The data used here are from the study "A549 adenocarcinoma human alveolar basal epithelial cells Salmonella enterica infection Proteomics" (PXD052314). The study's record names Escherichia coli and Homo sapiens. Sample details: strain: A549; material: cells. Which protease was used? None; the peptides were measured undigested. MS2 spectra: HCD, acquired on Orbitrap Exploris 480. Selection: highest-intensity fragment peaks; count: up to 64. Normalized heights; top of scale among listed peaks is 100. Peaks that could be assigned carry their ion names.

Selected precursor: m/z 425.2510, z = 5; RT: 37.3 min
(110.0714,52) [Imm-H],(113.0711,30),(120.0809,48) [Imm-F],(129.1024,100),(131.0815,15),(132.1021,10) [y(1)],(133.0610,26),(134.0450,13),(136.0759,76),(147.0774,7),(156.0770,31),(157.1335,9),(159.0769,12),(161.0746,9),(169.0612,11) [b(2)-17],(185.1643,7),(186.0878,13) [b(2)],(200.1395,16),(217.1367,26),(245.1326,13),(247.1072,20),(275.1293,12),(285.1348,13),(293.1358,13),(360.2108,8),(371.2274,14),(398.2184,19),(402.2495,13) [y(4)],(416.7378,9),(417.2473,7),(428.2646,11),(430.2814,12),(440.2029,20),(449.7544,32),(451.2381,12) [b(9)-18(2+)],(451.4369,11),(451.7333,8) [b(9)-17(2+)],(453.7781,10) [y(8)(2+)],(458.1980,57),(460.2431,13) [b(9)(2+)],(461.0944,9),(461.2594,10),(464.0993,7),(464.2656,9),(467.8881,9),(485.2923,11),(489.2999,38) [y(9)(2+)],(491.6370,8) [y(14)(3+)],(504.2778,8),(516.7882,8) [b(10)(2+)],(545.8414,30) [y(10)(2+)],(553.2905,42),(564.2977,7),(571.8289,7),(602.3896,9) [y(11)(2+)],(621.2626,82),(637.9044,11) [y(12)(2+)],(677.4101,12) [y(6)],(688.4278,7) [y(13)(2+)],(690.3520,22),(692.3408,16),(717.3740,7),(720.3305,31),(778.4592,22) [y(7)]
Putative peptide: GQAKHQPTAIIAKTFKGRGI (0.99)
Modifications: none
Intensity explained: 27%
Bonds covered: 12 of 19
Source protein: Transketolase (TKT, P29401)